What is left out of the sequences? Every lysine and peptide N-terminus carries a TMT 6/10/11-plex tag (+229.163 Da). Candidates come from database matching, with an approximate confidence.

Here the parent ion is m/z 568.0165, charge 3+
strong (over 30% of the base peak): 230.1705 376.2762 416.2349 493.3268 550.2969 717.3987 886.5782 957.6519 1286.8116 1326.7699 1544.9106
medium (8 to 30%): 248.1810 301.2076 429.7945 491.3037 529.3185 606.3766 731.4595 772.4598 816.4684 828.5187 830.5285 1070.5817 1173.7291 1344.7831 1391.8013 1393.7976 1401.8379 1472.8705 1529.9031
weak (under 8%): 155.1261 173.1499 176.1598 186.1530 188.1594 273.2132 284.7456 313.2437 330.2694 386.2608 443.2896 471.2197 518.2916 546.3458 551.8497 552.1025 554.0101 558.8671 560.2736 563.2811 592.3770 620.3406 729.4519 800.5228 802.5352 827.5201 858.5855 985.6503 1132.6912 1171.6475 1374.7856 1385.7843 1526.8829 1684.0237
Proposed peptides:
- ADIKVPEDK, probability 0.99
Formula: C68[13C]12H135N14[15N]3O22
Precursor error: -0.3 ppm
Explained intensity: 59%
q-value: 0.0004
Source protein: ATP synthase subunit gamma (ATP5F1C, E2RNY7)
Position in protein: 80-88
Taxon: Canis lupus
Matched peaks:
* 717.3987 = y4
* 230.1705 = intact tag
* 376.2762 = y1
* 416.2349 = b2
* 886.5782 = b4
* 1286.8116 = y7
* 1326.7699 = b8
* 957.6519 = a5
* 493.3268 = b5 2+
* 816.4684 = y5
* 491.3037 = y2
* 606.3766 = b7 2+
* 529.3185 = b3
* 1401.8379 = y8
* 301.2076 = b1
* 1173.7291 = y6
* 985.6503 = b5
* 858.5855 = a4
* 620.3406 = y3
* 273.2132 = a1

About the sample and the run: Species sampled: Canis lupus familiaris. Sample details: strain: MDCK-II. Digest: trypsin. The spectra were recorded on Orbitrap Fusion Lumos.